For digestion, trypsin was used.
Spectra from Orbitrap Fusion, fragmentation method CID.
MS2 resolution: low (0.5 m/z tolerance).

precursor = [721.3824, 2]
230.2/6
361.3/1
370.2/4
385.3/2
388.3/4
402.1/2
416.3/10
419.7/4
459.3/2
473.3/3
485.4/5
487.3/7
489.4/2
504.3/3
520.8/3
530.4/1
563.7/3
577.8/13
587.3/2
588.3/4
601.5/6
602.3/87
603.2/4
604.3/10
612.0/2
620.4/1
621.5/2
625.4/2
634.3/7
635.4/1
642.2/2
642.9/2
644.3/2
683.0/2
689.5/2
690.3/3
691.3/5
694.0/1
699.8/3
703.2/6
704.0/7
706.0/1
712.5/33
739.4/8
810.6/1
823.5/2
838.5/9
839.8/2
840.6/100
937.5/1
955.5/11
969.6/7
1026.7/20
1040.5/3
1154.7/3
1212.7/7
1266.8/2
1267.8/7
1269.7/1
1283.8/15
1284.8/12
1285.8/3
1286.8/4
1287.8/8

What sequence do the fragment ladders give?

Precursor (2+) at m/z 721.3824: neutral mass 1440.750 Da.

y ladder (C-terminus first), start = water + proton (19.018):
y? 473.3: +454.3 = maybe K(+229.16) + P; order not shown
y? 604.3: +131.0 = M
y? 703.2: +98.9 = V
y? 840.6: +137.4 = H
y? 955.5: +114.9 = D
y? 1026.7: +71.2 = A
Mass difference, last y ion to MH+: 415.1 = W with the terminal +229.16

b series (read from the N-terminus; start 1.007, a proton):
b1 416.3: +415.3 = W with the terminal +229.16
b2 487.3: +71.0 = A
b3 602.3: +115.0 = D
b4 739.4: +137.1 = H
b5 838.5: +99.1 = V
b6 969.6: +131.1 = M
b7 1040.5: +70.9 = A
b8 1154.7: +114.2 = N
b9 1267.8: +113.1 = L/I
From: last b ion; to: whole peptide (MH+ - H2O); difference: 155.9 = R

The peptide (+229.16)-WADHVMANLR is the match, with a theoretical mass of 1440.750 Da. The mass differences alone cannot distinguish L from I.

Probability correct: 99%
Identified fragments:
- 473.3: y4
- 604.3: y5
- 703.2: y6
- 840.6: y7
- 955.5: y8
- 1026.7: y9
- 416.3: b1
- 487.3: b2
- 602.3: b3
- 739.4: b4
- 838.5: b5
- 969.6: b6
- 1040.5: b7
- 1154.7: b8
- 577.8: b8 2+
- 1267.8: b9
- 823.5: y7-NH3
- 388.3: a1
- 712.5: p-H2O 2+
- 603.2: b3 M+1